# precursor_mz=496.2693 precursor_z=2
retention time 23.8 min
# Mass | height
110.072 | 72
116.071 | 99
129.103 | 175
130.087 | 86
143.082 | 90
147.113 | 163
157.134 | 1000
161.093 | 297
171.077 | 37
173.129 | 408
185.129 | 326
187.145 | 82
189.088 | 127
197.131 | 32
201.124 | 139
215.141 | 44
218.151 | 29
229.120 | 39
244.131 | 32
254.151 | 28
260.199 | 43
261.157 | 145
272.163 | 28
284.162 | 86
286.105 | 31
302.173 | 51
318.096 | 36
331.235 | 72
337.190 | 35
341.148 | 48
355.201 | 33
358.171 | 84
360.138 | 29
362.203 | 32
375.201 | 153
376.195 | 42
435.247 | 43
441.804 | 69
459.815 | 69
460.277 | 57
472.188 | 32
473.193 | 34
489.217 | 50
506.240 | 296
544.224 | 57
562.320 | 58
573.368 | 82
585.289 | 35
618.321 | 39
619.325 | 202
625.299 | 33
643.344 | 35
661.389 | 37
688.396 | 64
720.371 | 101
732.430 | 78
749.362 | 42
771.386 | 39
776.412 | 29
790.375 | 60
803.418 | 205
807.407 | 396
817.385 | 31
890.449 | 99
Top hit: ALSTIMNNK
Match probability: 99%
Modifications: none
Molecular formula: C41H74N12O14S
Monoisotopic mass: 990.5168 Da
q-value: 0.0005
Species: Saccharomyces cerevisiae
Neutral mass: 990.524 Da
Stretches of unproven order: A1-L2
Peaks accounted for: 157.13 a2; 173.13 LS-CO internal; 807.41 y7; 185.13 b2; 506.24 y4; 619.33 y5; 129.10 y1-H2O; 147.11 y1; 375.20 y3; 261.16 y2; 201.12 LS internal; 720.37 y6; 130.09 y1-NH3; 284.16 LST-H2O internal; 358.17 y3-NH3; 187.15 TI-CO internal; 790.38 y7-NH3; 302.17 LST internal; 489.22 y4-NH3; 215.14 TI internal; 355.20 b4-H2O; 197.13 TI-H2O internal; 244.13 y2-NH3; 360.14 MNN internal; 254.15 b3-H2O; 272.16 b3
Probable co-eluting peptide: TSDDIEALK/2 at m/z 496.25, with 189.09 b2; 260.20 y2; 331.24 y3; 460.28 y4; 803.42 y7; 890.45 y8

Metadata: Derived from Saccharomyces cerevisiae. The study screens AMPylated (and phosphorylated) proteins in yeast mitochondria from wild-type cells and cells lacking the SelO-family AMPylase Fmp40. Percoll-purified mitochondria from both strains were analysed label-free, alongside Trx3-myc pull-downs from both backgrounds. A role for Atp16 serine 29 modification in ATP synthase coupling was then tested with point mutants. Recorded for this sample: material: mitochondria; genotype: wild type; method: Orbitrap Exploris 480, DDA positive mode. Protein cleavage by trypsin. Fragmentation = HCD.